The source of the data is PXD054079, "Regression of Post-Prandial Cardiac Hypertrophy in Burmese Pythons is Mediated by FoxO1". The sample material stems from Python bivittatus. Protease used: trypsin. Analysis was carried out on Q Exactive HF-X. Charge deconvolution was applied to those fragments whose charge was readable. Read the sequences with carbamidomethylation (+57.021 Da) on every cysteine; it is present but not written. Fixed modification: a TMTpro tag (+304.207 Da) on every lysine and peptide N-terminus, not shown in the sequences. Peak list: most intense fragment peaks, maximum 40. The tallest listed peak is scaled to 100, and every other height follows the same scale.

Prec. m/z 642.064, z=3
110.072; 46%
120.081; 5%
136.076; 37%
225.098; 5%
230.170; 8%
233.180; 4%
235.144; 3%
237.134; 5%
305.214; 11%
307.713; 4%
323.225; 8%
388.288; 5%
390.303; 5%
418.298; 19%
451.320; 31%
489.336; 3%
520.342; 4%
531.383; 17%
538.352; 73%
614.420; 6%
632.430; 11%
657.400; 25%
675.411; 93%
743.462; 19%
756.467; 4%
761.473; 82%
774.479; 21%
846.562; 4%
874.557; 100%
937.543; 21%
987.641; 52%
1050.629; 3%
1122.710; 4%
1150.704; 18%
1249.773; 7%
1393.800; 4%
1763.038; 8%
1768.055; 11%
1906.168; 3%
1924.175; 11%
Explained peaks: 451.320 -> y1+ +K; 538.352 -> y2+ +S; 675.411 -> y3+ +H; 774.479 -> y4+ +V; 937.543 -> y5+ +Y; 1050.629 -> y6+ +I; 1393.800 -> y9+ +TEL; 418.298 -> b1+ +L; 531.383 -> b2+ +I; 632.430 -> b3+ +T; 761.473 -> b4+ +E; 874.557 -> b5+ +L; 987.641 -> b6+ +I; 1150.704 -> b7+ +Y; 1249.773 -> b8+ +V; 520.342 -> y2-H2O+; 657.400 -> y3-H2O+; 756.467 -> y4-H2O+; 614.420 -> b3-H2O+; 743.462 -> b4-H2O+; 390.303 -> a1+; 846.562 -> a5+; 1122.710 -> a7+; 1924.175 -> prec+; 225.098 -> internal HS; 237.134 -> internal VH; 110.072 -> immonium H; 136.076 -> immonium Y; 305.214 -> intact tag
Top hit: LITELIYVHSK, probability 0.99
Calculated mass: 1923.1690 Da
Share of listed intensity explained: 92%
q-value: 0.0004
From protein: Phospholipase (PLD1, A0A9F5J715)
Residues: 847-857
Observed mass: 1923.170 Da
Order not fixed by the main ion series: none